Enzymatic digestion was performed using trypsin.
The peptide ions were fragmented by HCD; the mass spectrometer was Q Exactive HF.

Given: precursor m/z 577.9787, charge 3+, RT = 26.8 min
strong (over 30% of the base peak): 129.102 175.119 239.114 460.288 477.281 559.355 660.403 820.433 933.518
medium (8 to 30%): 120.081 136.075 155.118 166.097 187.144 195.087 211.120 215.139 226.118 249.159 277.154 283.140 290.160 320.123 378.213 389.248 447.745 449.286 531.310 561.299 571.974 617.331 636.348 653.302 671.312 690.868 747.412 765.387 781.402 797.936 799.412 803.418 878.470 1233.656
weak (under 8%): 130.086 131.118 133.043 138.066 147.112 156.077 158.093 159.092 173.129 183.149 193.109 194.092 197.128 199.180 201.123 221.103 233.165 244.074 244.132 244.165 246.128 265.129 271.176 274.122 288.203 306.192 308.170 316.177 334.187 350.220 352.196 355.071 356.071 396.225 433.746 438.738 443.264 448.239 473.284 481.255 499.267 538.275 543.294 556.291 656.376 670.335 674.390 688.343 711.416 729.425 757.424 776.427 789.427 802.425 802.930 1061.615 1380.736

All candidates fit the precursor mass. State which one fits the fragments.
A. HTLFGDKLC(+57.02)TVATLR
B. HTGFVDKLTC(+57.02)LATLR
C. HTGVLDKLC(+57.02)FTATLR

A: HTLFGDKLC(+57.02)TVATLR.

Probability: 99%
Identified fragments: 120.081: F immonium | 133.043: C(cam) immonium | 158.093: y1-NH3 | 173.129: internal TV-CO | 175.119: y1 | 187.144: internal TL-CO | 197.128: internal TL-H2O | 201.123: internal TV | 211.120: a2 | 215.139: internal TL | 221.103: b2-H2O | 239.114: b2 | 246.128: internal LC(+57.02)-CO | 271.176: y2-NH3 | 274.122: internal LC(+57.02) | 288.203: y2 | 320.123: internal FGD | 334.187: b3-H2O | 352.196: b3 | 389.248: y3 | 443.264: y4-NH3 | 447.745: b8-H2O²⁺ | 448.239: b8-NH3²⁺ | 460.288: y4 | 481.255: b4-H2O | 499.267: b4 | 531.310: y9²⁺ | 538.275: b5-H2O | 556.291: b5 | 559.355: y5 | 571.974: prec-H2O³⁺ | 617.331: y11²⁺ | 653.302: b6-H2O | 660.403: y6 | 671.312: b6 | 690.868: y12²⁺ | 747.412: y13²⁺ | 781.402: b7-H2O | 789.427: y14-NH3²⁺ | 797.936: y14²⁺ | 799.412: b7 | 802.425: y7-H2O | 820.433: y7 | 933.518: y8 | 1061.615: y9 | 1233.656: y11 | 1380.736: y12